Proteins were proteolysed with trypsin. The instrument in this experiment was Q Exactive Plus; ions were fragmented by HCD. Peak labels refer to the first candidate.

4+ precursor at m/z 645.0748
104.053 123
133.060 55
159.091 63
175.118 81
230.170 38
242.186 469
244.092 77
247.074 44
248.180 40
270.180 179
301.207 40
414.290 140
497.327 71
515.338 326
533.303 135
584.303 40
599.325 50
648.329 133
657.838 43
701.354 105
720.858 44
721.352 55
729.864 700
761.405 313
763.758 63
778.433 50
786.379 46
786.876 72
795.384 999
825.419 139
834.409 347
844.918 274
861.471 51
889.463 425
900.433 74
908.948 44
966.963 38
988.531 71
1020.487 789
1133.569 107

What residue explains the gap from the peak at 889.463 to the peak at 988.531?
Gap of 99.068 observed, consistent with residue mass 99.068 for valine (V).

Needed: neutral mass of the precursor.
Applying (m/z − 1.00728) × 4 yields 2576.270 Da.

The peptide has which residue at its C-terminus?
Arginine (R)

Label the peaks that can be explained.
175.118 is y1 +R; 599.325 is y5; 825.419 is y7 +PE; 584.303 is y9^2 +WR; 657.838 is y10^2 +F; 701.354 is y11^2 +S; 729.864 is y12^2 +G; 795.384 is y13^2 +M; 844.918 is y14^2 +V; 908.948 is y15^2 +Q; 301.207 is b1 +(+229.16)-A; 414.290 is b2 +I; 515.338 is b3 +T; 761.405 is b5 +MD; 889.463 is b6 +Q; 988.531 is b7 +V; 720.858 is y12-H2O^2; 721.352 is y12-NH3^2; 786.379 is y13-H2O^2; 786.876 is y13-NH3^2; 900.433 is y15-NH3^2; 497.327 is b3-H2O; 861.471 is a6; 244.092 is int DQ; 247.074 is int MD; 104.053 is Imm-M; 159.091 is Imm-W; 230.170 is intact tag

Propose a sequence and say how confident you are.
  (+229.16)-AITMDQVMGSFWRPESHSIR	99%

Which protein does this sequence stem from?
Probable dipeptidyl-aminopeptidase B (CTHT_0073090, G0SHR4, Chaetomium thermophilum), residues 155 to 174.

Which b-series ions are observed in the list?
b1, b2, b3, b5, b6 and b7.

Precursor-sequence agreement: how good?
The m/z calculates to 645.0780, so the error is -5.0 ppm.

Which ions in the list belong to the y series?
y1, y5, y7, y9, y10, y11, y12, y13, y14 and y15.